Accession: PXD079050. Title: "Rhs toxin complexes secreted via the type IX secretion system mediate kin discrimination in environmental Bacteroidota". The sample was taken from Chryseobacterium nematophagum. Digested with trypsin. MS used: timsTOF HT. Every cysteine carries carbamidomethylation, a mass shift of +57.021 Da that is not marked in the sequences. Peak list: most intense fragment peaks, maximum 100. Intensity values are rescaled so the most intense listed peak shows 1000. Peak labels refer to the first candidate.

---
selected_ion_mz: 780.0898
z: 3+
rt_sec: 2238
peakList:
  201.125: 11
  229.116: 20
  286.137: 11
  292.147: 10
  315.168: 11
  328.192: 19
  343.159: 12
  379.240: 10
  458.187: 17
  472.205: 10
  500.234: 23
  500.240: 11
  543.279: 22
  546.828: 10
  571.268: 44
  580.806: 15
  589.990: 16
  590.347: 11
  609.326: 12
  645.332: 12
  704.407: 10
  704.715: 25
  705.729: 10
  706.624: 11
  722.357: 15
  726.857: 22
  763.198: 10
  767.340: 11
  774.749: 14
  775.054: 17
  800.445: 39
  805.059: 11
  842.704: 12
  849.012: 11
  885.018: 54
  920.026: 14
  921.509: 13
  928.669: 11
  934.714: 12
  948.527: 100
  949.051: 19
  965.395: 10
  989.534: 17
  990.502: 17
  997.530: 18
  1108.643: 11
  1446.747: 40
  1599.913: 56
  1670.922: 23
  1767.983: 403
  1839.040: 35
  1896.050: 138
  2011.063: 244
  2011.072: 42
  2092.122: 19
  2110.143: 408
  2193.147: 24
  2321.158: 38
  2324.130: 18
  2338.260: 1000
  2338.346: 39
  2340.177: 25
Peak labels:
m/z 2338.260: parent+
m/z 2110.143: y21+
m/z 1767.983: y17+
m/z 1896.050: y19+
m/z 948.527: y19++
m/z 1599.913: y15+
m/z 571.268: b6+
m/z 2011.072: y20+
m/z 800.445: y15++
m/z 1839.040: y18+
m/z 1670.922: y16+
m/z 500.234: b5+
m/z 543.279: a6+
m/z 229.116: b2+
m/z 2092.122: y21-H2O+
m/z 328.192: b3+
m/z 997.530: y20-NH3++
m/z 990.502: y9+
m/z 580.806: y11++
m/z 920.026: y18++
m/z 609.326: b13-H2O++
m/z 343.159: internal-VDGA
m/z 201.125: a2+
Best hit: DIVDGAPAPIKTGISKDEAEALK
Estimated probability: 0.90
Lower-ranked matches: -
Modified residues: none
Monoisotopic mass: 2337.2428 Da
Mass error: +2.1 ppm
Explained intensity: 74%
Cleavages seen: 9 of 22
Source protein: Large ribosomal subunit protein bL12 (rplL, A0A3M7L5P5)